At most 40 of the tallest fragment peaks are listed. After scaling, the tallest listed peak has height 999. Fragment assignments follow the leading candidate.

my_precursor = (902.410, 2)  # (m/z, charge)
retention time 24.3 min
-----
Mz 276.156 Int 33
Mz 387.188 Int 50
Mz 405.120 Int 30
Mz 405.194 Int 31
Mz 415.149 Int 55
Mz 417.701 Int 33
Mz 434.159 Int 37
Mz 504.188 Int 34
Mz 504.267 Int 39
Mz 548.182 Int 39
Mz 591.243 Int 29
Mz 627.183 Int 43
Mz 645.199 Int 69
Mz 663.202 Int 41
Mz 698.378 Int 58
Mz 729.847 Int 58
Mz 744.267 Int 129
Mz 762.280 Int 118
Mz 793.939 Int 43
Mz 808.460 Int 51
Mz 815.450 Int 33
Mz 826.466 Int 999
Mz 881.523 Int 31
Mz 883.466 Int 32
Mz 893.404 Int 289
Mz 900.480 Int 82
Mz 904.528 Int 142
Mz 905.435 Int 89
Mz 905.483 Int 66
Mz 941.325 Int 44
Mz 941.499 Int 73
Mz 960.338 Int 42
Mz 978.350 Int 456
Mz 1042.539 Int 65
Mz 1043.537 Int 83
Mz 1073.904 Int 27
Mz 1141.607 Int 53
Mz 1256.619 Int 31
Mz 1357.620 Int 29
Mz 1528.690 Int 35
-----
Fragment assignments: y2 (276.156); y3 (405.194); y4 (504.267); y7 (826.466); y8 (941.499); y9 (1042.539); y10 (1141.607); y11 (1256.619); y13^2 (729.847); b5 (548.182); b6 (663.202); b7 (762.280); b9 (978.350); b14 (1528.690); y3-H2O (387.188); y7-H2O (808.460); b4-H2O (415.149); b6-H2O (645.199); b7-H2O (744.267); b9-H2O (960.338); parent-H2O^2 (893.404); y9 iso1 (1043.537)
Likeliest peptide: EESSDDVTDPPKVEEK
Match probability: 99%
Modified residues: none
Chemical formula: C74H118N18O34
Intensity explained: 76%
Bonds covered: 9 of 15
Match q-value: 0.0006
Measured neutral mass: 1802.805 Da
Order not shown by the fragments: E1-S3, S4-D5, P10-K12, E15-K16

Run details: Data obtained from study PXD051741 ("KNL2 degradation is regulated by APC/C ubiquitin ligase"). The sample derives from Arabidopsis thaliana. Experimental condition: extract: IgG bead affinity purification, in-gel tryptic digest. The proteins were cleaved with trypsin. The instrument in this experiment was maXis.